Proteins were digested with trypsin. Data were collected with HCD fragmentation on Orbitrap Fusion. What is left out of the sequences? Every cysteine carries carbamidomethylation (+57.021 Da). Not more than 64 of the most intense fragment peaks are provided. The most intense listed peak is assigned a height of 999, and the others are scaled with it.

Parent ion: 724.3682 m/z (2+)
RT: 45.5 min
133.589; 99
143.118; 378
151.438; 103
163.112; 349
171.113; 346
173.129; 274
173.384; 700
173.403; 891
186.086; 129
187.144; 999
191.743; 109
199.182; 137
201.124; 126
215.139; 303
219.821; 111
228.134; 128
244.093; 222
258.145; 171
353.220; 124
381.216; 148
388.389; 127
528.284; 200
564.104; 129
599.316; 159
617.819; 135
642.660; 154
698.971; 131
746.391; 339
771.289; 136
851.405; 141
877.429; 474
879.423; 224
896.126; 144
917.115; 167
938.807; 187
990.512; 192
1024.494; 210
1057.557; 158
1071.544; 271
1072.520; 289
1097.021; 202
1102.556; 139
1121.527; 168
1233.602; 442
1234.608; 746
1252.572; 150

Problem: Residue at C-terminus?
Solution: K, that is, lysine.

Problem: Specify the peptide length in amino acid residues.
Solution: 12 amino acid residues.

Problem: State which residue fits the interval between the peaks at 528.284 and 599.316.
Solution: Peak-to-peak difference 71.032; matches alanine (A), residue mass 71.037.

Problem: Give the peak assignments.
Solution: 187.144 = a2, 201.124 = y2-NH3, 215.139 = b2, 381.216 = y3, 528.284 = y4, 599.316 = y5, 746.391 = y6, 877.429 = y7, 990.512 = y8, 1233.602 = y10

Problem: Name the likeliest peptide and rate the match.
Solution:
#1 TLDQLMFAFYAK	almost certain

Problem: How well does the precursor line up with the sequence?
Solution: Error in ppm: +0.1 (calculated m/z 724.3681).

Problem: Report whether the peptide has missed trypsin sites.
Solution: Missed cleavages: none.